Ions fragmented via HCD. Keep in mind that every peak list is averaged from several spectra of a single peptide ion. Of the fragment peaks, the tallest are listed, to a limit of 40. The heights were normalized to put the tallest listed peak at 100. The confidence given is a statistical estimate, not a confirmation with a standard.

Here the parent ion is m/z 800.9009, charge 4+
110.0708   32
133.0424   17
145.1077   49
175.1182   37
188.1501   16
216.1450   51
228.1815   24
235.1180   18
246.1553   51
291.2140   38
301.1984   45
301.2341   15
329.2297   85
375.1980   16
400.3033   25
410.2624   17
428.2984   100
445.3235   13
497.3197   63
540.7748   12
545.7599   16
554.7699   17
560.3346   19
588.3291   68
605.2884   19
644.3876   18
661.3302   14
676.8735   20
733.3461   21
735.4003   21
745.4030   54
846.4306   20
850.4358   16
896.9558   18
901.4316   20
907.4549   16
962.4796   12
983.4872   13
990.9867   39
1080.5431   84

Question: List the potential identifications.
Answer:
1. [iTRAQ4plex]-AIVC[Carbamidomethyl]FNGNSLGMSTDHK[iTRAQ4plex]PHLQTEEAR | 99%

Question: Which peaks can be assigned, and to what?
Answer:
110.0708	imm H
133.0424	imm C(cam)
145.1077	whole tag
175.1182	y1
188.1501	a1
216.1450	b1
235.1180	int(PH)
246.1553	y2
301.2341	a2
329.2297	b2
375.1980	y3
400.3033	a3
410.2624	int(HK[iTRAQ4plex])
428.2984	b3
540.7748	y9^2
560.3346	a4
588.3291	b4
605.2884	y5
676.8735	y10^2
733.3461	y6
735.4003	b5
745.4030	y11^2
846.4306	y7
896.9558	y14^2
962.4796	y15^2
983.4872	y8
990.9867	y16^2
1080.5431	y9

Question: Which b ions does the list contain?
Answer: b1, b2, b3, b4 and b5.

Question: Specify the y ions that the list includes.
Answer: y1, y2, y3, y5, y6, y7, y8, y9, y10, y11, y14, y15 and y16.

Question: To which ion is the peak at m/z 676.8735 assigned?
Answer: m/z 676.8735 = y10^2; the last 10 residues (KPHLQTEEAR), charge 2+.